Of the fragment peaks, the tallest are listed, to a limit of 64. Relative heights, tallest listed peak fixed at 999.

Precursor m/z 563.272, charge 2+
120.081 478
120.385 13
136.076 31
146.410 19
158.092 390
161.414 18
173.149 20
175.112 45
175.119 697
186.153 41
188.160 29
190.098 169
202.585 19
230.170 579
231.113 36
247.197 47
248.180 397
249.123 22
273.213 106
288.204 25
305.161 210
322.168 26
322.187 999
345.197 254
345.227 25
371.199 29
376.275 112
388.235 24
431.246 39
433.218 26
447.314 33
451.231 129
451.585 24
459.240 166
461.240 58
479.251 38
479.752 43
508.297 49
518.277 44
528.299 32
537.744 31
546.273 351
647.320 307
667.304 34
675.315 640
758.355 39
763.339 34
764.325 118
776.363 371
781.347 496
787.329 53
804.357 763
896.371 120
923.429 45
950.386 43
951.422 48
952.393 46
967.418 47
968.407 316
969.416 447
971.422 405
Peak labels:
  175.119 y1 +R
  322.187 y2 +F
  451.231 y3 +E
  667.304 y5 +SE
  781.347 y6 +N
  345.197 b1 +(tmt)-D
  459.240 b2 +N
  546.273 b3 +S
  675.315 b4 +E
  804.357 b5 +E
  951.422 b6 +F
  158.092 y1-17
  305.161 y2-17
  433.218 y3-18
  763.339 y6-18
  764.325 y6-17
  787.329 b5-17
  431.246 a2
  518.277 a3
  647.320 a4
  776.363 a5
  923.429 a6
  120.081 imm F
  230.170 whole tag
Top candidate: (tmt)-DNSEEFR, high
Modified residues: a TMT 6/10/11-plex tag on the N-terminus
Molecular formula: C44[13C]4H73N12[15N]O18
Theoretical neutral mass: 1124.5301 Da
Intensity explained: 71%
Backbone bonds with an ion: 6 of 6
Protein match: Ataxin-2-like protein (ATXN2L, Q8WWM7)
Residues the ladder does not order: none

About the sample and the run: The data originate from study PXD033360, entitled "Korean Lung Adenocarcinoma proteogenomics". Taxon: Homo sapiens. Recorded for this sample: material: lung tissue; clinical group: never-smoker lung adenocarcinoma without EGFR or ALK alteration; extract: tryptic peptides, high-pH reversed-phase fraction, global proteome; fraction: 20. Proteins were cut into peptides with trypsin. The fragmentation method was HCD, and the measurements were made on Q Exactive.